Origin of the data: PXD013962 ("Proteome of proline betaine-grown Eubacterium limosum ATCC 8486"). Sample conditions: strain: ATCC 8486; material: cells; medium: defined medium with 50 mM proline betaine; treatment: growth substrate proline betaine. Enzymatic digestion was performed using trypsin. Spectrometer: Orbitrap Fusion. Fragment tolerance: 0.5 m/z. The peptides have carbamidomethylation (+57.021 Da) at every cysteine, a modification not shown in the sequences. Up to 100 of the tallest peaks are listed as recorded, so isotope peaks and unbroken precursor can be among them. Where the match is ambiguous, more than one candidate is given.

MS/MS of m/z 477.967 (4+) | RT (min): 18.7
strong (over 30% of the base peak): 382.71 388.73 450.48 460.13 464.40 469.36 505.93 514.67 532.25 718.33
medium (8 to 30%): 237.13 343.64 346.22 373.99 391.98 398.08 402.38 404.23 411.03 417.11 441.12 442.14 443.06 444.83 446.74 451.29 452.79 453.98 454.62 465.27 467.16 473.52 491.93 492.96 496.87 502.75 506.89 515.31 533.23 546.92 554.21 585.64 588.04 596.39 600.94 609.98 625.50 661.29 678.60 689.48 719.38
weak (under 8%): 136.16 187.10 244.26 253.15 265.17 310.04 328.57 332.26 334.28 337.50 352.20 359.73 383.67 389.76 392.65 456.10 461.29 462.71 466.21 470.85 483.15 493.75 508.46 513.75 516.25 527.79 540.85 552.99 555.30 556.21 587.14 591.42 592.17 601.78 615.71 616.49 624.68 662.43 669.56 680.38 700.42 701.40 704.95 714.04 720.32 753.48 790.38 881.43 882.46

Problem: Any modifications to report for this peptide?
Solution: No.

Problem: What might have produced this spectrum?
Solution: {"HDVMAHVHTYGEQCPK": "99%"}

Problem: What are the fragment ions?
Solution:
718.33 y6
505.93 b9-H2O(2+)
460.13 b12(3+)
464.40 b8(2+)
514.67 b9(2+)
532.25 y4
719.38 y6 M+1
398.08 b10(3+)
473.52 prec-H2O(4+)
373.99 y9(3+)
417.11 b11(3+)
689.48 b12(2+)
404.23 y3
678.60 y11(2+)
346.22 b6(2+)
661.29 y5
491.93 y8(2+)
533.23 y4 M+1
609.98 y10(2+)
554.21 b5
596.39 b10(2+)
452.79 y11(3+)
352.20 b3
790.38 b7
244.26 y2
662.43 y5 M+1
881.43 y7
753.48 b13(2+)
483.15 b4
136.16 Imm-Y
253.15 b2
555.30 b5 M+1
882.46 y7 M+1

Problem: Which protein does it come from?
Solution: Adenylosuccinate lyase (purB, A0AAC9QVI5), residues 78 to 93.